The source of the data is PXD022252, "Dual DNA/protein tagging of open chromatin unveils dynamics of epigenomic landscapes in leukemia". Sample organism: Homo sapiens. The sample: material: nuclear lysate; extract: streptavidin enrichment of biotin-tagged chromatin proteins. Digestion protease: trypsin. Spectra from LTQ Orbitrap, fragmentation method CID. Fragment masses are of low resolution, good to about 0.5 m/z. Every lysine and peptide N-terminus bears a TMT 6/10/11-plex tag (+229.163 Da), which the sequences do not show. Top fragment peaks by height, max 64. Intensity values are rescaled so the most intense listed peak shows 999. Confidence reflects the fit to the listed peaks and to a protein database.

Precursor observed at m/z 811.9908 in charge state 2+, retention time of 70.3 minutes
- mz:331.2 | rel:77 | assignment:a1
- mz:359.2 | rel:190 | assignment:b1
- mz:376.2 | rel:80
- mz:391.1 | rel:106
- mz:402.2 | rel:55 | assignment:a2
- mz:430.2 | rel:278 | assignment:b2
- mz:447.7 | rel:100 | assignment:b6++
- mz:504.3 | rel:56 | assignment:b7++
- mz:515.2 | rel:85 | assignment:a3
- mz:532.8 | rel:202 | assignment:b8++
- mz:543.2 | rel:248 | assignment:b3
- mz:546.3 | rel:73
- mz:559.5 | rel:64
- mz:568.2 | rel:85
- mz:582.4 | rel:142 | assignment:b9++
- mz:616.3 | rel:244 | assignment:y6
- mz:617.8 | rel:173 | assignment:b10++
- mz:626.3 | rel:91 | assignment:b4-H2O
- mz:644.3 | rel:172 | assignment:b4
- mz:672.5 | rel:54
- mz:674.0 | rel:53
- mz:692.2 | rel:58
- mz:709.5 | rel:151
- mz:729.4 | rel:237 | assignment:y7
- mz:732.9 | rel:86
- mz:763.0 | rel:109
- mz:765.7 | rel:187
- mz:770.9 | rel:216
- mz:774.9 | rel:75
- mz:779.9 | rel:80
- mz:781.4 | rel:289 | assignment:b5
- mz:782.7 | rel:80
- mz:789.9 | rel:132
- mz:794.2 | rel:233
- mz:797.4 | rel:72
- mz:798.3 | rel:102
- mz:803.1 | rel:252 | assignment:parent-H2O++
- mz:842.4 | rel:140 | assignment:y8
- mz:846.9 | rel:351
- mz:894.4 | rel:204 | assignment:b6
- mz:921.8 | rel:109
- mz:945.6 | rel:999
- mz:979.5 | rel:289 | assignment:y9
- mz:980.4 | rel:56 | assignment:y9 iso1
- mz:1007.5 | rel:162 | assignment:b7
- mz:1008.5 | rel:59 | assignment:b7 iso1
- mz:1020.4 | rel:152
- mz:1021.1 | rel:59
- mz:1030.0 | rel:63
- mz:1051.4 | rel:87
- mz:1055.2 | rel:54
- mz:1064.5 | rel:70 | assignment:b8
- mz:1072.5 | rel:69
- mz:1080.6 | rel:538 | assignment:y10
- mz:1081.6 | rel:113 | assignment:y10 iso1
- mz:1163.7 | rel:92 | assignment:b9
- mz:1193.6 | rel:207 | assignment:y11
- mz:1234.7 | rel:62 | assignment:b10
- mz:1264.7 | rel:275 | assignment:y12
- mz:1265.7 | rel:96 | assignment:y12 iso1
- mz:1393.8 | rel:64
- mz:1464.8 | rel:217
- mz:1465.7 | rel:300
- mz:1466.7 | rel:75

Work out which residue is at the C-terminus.
R, arginine.

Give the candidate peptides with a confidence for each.
#1 EAITHLLGVALTR	near certain

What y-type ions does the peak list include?
y6, y7, y8, y9, y10, y11 and y12.

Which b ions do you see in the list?
b1, b2, b3, b4, b5, b6, b7, b8, b9 and b10.

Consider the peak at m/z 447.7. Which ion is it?
The peak at m/z 447.7 comes from b6++, that is, the first 6 residues (EAITHL), charge 2+.

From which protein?
Condensin complex subunit 1 (NCAPD2, Q15021), residues 221 to 233.